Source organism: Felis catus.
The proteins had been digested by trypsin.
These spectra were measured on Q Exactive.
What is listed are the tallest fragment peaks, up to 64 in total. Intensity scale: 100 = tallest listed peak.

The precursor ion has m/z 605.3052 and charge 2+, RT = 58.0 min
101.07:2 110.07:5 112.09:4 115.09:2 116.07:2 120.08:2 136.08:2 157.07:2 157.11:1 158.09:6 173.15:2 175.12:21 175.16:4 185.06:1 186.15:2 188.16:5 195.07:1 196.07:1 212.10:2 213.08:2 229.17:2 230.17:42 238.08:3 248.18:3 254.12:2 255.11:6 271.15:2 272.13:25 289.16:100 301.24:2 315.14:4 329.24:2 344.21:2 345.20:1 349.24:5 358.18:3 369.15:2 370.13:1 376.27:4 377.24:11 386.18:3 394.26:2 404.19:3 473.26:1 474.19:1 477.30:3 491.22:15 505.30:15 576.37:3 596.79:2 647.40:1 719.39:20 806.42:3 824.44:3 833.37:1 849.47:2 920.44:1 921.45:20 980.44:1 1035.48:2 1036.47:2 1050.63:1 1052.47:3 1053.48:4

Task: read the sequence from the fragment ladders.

In neutral form, the 2+ precursor at m/z 605.3052 has a mass of 1208.596 Da.

y series, C-terminal residue first, counted from water plus a proton (19.018):
y1 175.12: +156.10 = R
y2 289.16: +114.04 = N
y3 404.19: +115.03 = a mass that would fit D
y4 491.22: +87.03 = S
y ion 833.37: +342.15 = residues not identified by this step
From the last y ion up to MH+: 376.23 = F with the terminal +229.16

b series, N-terminal residue first, counted from a proton (1.007):
b1 377.24: +376.23 = F with the terminal +229.16
b2 505.30: +128.06 = Q
b4 719.39: +214.09 = possibly D + V
b5 806.42: +87.03 = S
b6 921.45: +115.03 = a mass that would fit D
From the last b ion to the whole peptide (MH+ - H2O): 270.14 = possibly N + R

Sequence with mass gaps: (tmt)-FQ(214.09 Da)S(115.03 Da)NR.

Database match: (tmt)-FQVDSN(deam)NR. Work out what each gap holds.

214.09 Da is VD, whose residues add up to 214.095.
115.03 Da is N(deam), whose residues add up to 115.027.
The whole peptide comes to 1208.599 Da, against 1208.596 measured.

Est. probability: 99%
Fragment matches: [(101.07, "immonium Q"), (112.09, "immonium R-NH3"), (120.08, "immonium F"), (157.11, "y1-H2O"), (158.09, "y1-NH3"), (175.12, "y1"), (230.17, "tag ion"), (271.15, "y2-H2O"), (272.13, "y2-NH3"), (289.16, "y2"), (349.24, "a1"), (377.24, "b1"), (386.18, "y3-H2O"), (404.19, "y3"), (474.19, "y4-NH3"), (477.30, "a2"), (491.22, "y4"), (505.30, "b2"), (576.37, "a3"), (596.79, "parent-NH3²⁺"), (719.39, "b4"), (806.42, "b5"), (833.37, "y7"), (921.45, "b6")]